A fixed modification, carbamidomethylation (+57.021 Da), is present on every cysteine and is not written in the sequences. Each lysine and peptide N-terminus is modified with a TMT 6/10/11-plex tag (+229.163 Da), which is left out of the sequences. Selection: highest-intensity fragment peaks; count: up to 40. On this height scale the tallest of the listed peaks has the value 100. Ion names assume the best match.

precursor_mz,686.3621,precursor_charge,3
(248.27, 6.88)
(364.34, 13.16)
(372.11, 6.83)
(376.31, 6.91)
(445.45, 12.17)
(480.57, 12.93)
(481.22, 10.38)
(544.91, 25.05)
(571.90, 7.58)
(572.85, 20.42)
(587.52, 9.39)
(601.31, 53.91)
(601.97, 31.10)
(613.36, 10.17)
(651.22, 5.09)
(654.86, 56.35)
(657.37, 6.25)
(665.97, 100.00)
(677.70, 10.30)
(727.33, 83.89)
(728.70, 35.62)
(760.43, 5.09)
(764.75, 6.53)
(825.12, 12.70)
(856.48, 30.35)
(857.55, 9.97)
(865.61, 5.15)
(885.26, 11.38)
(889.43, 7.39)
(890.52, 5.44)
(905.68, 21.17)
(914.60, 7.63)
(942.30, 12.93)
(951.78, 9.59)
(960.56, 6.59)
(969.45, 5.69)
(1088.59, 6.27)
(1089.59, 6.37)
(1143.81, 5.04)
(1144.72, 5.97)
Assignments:
- 727.33: y7
- 364.34: y7 2+
- 856.48: y8
- 969.45: y9
- 372.11: b2
- 613.36: b5
- 760.43: b6
- 889.43: b7
- 445.45: b7 2+
- 960.56: b8
- 1088.59: b9
- 544.91: b9 2+
- 601.31: b10 2+
- 665.97: b11 2+
- 885.26: b16 2+
- 942.30: b17 2+
- 857.55: y8 iso1
- 890.52: b7 iso1
Assignment: AAGPSFEAQLEPGGPMLR 99%
PTMs: only the fixed ones
Theoretical neutral mass: 2056.0615 Da
Precursor mass error: +1.5 ppm
Share of listed intensity explained: 58%
Bond coverage: 10 of 17
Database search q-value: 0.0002
Organism: Paratrimastix pyriformis

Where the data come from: The sample was prepared from Paratrimastix pyriformis. The digest was prepared with trypsin. Instrument: Orbitrap Fusion (fragmentation by CID). Fragments were measured at unit resolution, so match them within 0.5 m/z.